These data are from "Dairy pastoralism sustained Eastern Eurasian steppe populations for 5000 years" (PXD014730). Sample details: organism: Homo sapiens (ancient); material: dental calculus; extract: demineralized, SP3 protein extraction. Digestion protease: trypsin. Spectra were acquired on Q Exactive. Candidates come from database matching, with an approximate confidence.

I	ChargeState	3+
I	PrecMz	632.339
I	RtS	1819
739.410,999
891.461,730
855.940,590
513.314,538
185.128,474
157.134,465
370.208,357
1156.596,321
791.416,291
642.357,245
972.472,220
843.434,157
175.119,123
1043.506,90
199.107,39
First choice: IAEATAREEGKPEGAIPR (confidence 90%)
Modifications: none
Calculated monoisotopic mass: 1893.9908 Da
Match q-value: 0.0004
Measured neutral mass: 1893.995 Da
Ions assigned: [(157.134, "a2"), (175.119, "y1"), (185.128, "b2"), (370.208, "y7(2+)"), (513.314, "y5"), (642.357, "y6"), (739.410, "y7"), (791.416, "y15(2+)"), (855.940, "y16(2+)"), (891.461, "y17(2+)"), (1156.596, "b11")]